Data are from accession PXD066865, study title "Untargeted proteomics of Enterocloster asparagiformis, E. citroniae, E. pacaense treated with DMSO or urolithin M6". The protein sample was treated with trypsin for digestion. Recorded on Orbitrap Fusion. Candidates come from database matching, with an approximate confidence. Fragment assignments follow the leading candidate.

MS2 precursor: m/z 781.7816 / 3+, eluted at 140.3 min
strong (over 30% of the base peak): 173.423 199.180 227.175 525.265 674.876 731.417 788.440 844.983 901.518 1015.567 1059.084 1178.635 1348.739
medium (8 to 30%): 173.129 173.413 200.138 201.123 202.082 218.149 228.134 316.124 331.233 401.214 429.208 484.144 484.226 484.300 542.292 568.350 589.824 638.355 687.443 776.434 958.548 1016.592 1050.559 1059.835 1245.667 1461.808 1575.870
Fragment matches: 199.180: a2+; 200.138: y2-H2O+; 201.123: y2-NH3+; 202.082: int. SN; 218.149: y2+; 227.175: b2+; 228.134: int. NL; 316.124: int. SNN; 331.233: y3+; 429.208: int. LSNN; 525.265: b5-NH3+; 542.292: b5+; 589.824: y10++; 638.355: b6-NH3+; 674.876: y12++; 687.443: y6+; 731.417: y13++; 788.440: y14++; 844.983: y15++; 901.518: y16++; 958.548: y17++; 1015.567: y9+; 1050.559: y19-NH3++; 1059.084: y19++; 1178.635: y10+; 1348.739: y12+; 1461.808: y13+; 1575.870: y14+
Suggested sequence: LLSNNLINLGIYDNVKDILAK
Posterior probability: 0.99
PTMs: none
Elemental formula: C106H179N27O32
Monoisotopic mass: 2342.3209 Da
Mass error: +0.9 ppm
Matched intensity: 82%
Bond coverage: 12 of 20
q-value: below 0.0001
Protein match: Alpha-1,4 glucan phosphorylase (glgP, A0AA41K4X0)
Species: Enterocloster citroniae
Neutral mass: 2342.323 Da